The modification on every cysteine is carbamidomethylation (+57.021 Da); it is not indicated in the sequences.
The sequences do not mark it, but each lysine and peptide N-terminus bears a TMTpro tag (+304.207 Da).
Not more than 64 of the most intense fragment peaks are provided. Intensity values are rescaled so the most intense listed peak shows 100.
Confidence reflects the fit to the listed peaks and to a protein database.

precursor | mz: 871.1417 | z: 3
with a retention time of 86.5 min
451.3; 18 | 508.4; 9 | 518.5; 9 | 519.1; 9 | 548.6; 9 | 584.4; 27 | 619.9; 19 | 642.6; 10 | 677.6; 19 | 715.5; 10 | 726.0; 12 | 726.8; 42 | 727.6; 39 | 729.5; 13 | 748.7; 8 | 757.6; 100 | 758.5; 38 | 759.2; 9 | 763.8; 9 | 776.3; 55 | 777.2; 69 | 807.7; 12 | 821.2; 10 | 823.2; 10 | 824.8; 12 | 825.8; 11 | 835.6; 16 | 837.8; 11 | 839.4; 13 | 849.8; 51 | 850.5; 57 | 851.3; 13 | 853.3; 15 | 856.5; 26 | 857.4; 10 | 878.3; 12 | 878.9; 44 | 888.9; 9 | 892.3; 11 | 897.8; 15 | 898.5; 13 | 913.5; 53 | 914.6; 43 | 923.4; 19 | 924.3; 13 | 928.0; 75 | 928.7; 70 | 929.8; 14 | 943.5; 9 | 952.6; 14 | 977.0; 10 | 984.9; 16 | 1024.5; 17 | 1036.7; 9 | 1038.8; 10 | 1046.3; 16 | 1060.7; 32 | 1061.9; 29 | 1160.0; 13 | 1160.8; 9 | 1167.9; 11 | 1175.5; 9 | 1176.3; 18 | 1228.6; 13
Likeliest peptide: DLFQDLMADVVFGVPSVIVSR [90%]
Modified residues: only the fixed ones
Cleavages seen: 8 of 20
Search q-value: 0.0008
From protein: Carboxylesterase 1D (Ces1d, Q8VCT4)
Protein positions: 413-433
Organism: Mus musculus
Observed mass: 2610.403 Da
Assignments: 726.8: b10(2+); 757.6: y7; 758.5: y7 13C; 776.3: b11(2+); 849.8: b12(2+); 856.5: y8; 857.4: y8 13C; 878.9: b13(2+); 913.5: y9; 923.4: b5; 924.3: b5 13C; 928.0: b14(2+); 1036.7: b6; 1060.7: y10 or b17-18(2+); 1175.5: b19(2+)

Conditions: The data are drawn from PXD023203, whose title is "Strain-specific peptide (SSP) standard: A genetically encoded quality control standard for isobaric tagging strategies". The sample originates from Mus musculus. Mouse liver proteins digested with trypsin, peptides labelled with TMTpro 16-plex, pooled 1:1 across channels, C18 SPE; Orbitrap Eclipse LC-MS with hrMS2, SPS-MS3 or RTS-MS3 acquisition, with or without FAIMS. Conditions of this sample: material: liver; mixed channels: liver from 8 mouse strains (129S1/SvImJ, A/J, C57BL/6J, CAST/EiJ, NOD/ShiLtJ, NZO/HlLtJ, PWK/PhJ, WSB/EiJ). Peptides were generated by digestion with trypsin. Data were collected with CID fragmentation on Orbitrap Eclipse. Fragment masses are of low resolution, good to about 0.5 m/z.